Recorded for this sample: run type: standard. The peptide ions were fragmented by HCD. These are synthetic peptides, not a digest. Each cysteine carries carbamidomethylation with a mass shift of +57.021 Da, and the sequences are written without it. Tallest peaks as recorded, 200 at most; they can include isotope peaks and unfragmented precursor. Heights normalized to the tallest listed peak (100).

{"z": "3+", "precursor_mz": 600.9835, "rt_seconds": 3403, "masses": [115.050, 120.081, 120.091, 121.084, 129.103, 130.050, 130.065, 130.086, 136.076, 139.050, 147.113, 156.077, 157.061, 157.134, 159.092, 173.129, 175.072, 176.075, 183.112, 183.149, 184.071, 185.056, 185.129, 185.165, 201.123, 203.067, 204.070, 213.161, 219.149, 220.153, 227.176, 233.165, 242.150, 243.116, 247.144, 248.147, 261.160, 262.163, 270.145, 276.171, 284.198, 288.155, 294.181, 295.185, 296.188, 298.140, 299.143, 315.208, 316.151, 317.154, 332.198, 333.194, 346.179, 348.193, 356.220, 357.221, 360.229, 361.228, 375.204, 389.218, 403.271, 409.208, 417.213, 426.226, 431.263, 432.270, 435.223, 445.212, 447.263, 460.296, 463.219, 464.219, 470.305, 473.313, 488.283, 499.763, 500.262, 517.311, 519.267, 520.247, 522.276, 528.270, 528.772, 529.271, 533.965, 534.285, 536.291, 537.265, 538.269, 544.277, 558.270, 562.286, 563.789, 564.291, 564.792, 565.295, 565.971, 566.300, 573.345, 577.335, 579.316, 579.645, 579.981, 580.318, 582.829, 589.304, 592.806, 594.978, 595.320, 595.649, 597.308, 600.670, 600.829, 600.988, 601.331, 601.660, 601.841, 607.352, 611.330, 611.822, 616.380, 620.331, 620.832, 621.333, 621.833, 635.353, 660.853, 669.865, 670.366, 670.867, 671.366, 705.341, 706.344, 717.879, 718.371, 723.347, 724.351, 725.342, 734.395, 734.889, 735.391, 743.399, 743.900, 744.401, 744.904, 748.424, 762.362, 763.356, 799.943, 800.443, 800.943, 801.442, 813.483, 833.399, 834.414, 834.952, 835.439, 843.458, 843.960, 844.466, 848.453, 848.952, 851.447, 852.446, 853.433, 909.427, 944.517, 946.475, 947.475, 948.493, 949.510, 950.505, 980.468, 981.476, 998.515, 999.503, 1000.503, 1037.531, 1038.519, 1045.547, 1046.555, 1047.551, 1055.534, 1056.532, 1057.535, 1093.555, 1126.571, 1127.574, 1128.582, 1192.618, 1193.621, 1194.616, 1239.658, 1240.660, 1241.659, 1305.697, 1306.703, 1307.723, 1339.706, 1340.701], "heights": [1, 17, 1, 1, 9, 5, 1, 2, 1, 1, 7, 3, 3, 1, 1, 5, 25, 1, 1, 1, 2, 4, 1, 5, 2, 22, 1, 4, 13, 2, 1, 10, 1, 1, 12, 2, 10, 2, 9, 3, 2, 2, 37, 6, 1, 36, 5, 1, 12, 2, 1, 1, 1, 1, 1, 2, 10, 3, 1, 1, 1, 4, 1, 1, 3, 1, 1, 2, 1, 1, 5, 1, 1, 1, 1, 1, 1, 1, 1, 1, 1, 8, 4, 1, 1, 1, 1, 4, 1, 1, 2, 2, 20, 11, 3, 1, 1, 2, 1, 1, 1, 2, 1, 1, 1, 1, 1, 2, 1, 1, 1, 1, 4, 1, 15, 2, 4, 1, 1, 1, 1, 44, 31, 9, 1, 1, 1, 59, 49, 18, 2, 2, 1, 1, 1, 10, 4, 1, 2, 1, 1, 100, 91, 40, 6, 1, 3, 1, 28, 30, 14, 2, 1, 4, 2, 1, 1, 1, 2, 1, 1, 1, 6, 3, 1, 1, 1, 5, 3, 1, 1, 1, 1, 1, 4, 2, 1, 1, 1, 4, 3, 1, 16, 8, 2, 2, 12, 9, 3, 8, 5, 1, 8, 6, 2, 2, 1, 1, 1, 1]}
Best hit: DSLFVLAGFKWQDFK
Est. probability: 99%
Next best: none in contention
Mods: none
Calculated monoisotopic mass: 1799.9247 Da
Precursor neutral mass: 1799.929 Da
Order taken from the database: none
Fragment ions:
| m/z | ion |
|---|---|
| 147.113 | y1 +K |
| 294.181 | y2 +F |
| 409.208 | y3 +D |
| 537.265 | y4 +Q |
| 723.347 | y5 +W |
| 851.447 | y6 +K |
| 426.226 | y6^2 |
| 998.515 | y7 +F |
| 499.763 | y7^2 |
| 1055.534 | y8 +G |
| 528.270 | y8^2 |
| 1126.571 | y9 +A |
| 563.789 | y9^2 |
| 1239.658 | y10 +L |
| 620.331 | y10^2 |
| 669.865 | y11^2 +V |
| 743.399 | y12^2 +F |
| 799.943 | y13^2 +L |
| 843.458 | y14^2 +S |
| 203.067 | b2 +DS |
| 316.151 | b3 +L |
| 463.219 | b4 +F |
| 562.286 | b5 +V |
| 129.103 | y1-18 |
| 130.086 | y1-17 |
| 276.171 | y2-18 |
| 520.247 | y4-17 |
| 705.341 | y5-18 |
| 834.414 | y6-17 |
| 1037.531 | y8-18 |
| 611.330 | y10-18^2 |
| 611.822 | y10-17^2 |
| 660.853 | y11-18^2 |
| 734.395 | y12-18^2 |
| 834.952 | y14-17^2 |
| 185.056 | b2-18 |
| 298.140 | b3-18 |
| 445.212 | b4-18 |
| 544.277 | b5-18 |
| 175.072 | a2 |
| 288.155 | a3 |
| 435.223 | a4 |
| 594.978 | prec-18^3 |
| 157.134 | LA-28 internal |
| 173.129 | SL-28 internal |
| 183.112 | SL-18 internal |
| 185.129 | LA internal |
| 185.165 | VL-28 internal |
| 201.123 | SL internal |
| 213.161 | VL internal |
| 219.149 | FV-28 internal |
| 233.165 | LF-28 internal |
| 242.150 | LAG internal |
| 247.144 | FV internal |
| 261.160 | LF internal |
| 284.198 | VLA internal |
| 333.194 | GFK internal |
| 348.193 | SLF internal |
| 360.229 | LFV internal |
| 389.218 | LAGF internal |
| 431.263 | FVLA internal |
| 447.263 | SLFV internal |
| 473.313 | LFVL internal |
| 558.270 | KWQD internal |
| 120.081 | imm(F) |
| 159.092 | imm(W) |
| 121.084 | imm(F) 13C |
| 176.075 | a2 13C |
| 204.070 | b2 13C |
| 220.153 | FV-28 internal 13C |
| 248.147 | FV internal 13C |
| 262.163 | LF internal 13C |
| 295.185 | y2 13C |
| 296.188 | y2 13C2 |
| 299.143 | b3-18 13C |
| 317.154 | b3 13C |
| 432.270 | FVLA internal 13C |
| 464.219 | b4 13C |
| 500.262 | y7^2 13C |
| 528.772 | y8^2 13C |
| 529.271 | y8^2 13C2 |
| 538.269 | y4 13C |
| 564.291 | y9^2 13C |
| 564.792 | y9^2 13C2 |
| 565.295 | y9^2 13C3 |
| 620.832 | y10^2 13C |
| 621.333 | y10^2 13C2 |
| 621.833 | y10^2 13C3 |
| 670.366 | y11^2 13C |
| 670.867 | y11^2 13C2 |
| 671.366 | y11^2 13C3 |
| 706.344 | y5-18 13C |
| 724.351 | y5 13C |
| 734.889 | y12-18^2 13C |
| 735.391 | y12-18^2 13C2 |
| 743.900 | y12^2 13C |
| 744.401 | y12^2 13C2 |
| 744.904 | y12^2 13C3 |
| 800.443 | y13^2 13C |
| 800.943 | y13^2 13C2 |
| 801.442 | y13^2 13C3 |
| 843.960 | y14^2 13C |
| 844.466 | y14^2 13C2 |
| 852.446 | y6 13C |
| 1056.532 | y8 13C |
| 1057.535 | y8 13C2 |
| 1127.574 | y9 13C |
| 1128.582 | y9 13C2 |
| 1240.660 | y10 13C |
| 1241.659 | y10 13C2 |